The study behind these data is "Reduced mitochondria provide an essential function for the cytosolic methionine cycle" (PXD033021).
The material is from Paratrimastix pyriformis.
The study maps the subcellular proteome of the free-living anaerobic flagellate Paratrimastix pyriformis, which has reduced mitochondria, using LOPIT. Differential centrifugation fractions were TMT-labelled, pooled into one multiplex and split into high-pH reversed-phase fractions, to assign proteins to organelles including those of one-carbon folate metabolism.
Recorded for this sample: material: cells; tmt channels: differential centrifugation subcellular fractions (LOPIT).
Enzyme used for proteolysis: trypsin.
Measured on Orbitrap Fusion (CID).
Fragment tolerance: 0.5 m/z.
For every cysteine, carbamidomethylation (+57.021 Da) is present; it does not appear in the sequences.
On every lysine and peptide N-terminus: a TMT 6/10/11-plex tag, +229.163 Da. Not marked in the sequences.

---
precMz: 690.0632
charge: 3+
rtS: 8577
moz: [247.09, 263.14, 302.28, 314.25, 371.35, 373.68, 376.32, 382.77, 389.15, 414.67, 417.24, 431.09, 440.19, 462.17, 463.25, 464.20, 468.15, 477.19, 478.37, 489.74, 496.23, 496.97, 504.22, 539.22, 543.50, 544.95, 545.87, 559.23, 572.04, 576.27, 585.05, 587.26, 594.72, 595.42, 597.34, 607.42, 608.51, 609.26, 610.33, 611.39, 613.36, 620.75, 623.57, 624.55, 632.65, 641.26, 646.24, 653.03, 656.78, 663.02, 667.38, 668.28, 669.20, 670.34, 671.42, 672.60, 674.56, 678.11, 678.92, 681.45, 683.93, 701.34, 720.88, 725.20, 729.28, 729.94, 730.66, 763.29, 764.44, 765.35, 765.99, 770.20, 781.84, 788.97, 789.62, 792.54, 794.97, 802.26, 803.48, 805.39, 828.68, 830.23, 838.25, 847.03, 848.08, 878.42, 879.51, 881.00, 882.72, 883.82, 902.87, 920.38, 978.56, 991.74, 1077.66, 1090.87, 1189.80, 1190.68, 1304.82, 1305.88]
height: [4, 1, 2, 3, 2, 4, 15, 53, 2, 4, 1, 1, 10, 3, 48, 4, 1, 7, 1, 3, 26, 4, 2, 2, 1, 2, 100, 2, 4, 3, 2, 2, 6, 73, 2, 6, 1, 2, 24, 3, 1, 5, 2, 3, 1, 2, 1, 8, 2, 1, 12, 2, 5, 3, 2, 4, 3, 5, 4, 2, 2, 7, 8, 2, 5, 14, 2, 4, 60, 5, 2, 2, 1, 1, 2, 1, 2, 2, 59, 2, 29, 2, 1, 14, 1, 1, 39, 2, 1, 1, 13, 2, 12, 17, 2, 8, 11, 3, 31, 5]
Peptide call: TIDGIVYVVDPGFSK 0.99
Mods: only the fixed ones
Formula: C91[13C]8H156N18[15N]2O27
Calculated mass: 2067.1658 Da
Precursor error: +1.0 ppm
Intensity explained: 78%
Species: Paratrimastix pyriformis
Neutral mass: 2067.168 Da
Cleavage: one end was not made by the enzyme
Order not shown by the fragments: T1-I5
Fragment matches: {"b8^2": 545.87, "b9^2": 595.42, "y5": 764.44, "b13^2": 803.48, "y5^2": 382.77, "y2": 463.25, "y6": 879.51, "b10": 1304.82, "b6": 828.68, "b7^2": 496.23, "y3": 610.33, "b7": 991.74, "y1": 376.32, "b12^2": 729.94, "b14^2": 847.03, "y7": 978.56, "y4": 667.38, "b9": 1189.80, "y6^2": 440.19, "b8": 1090.87, "b10^2": 653.03, "b5": 729.28, "y5 isotope": 765.35, "b10 isotope": 1305.88, "y2 isotope": 464.20, "y3 isotope": 611.39, "y7^2": 489.74, "b9 isotope": 1190.68, "y4 isotope": 668.28}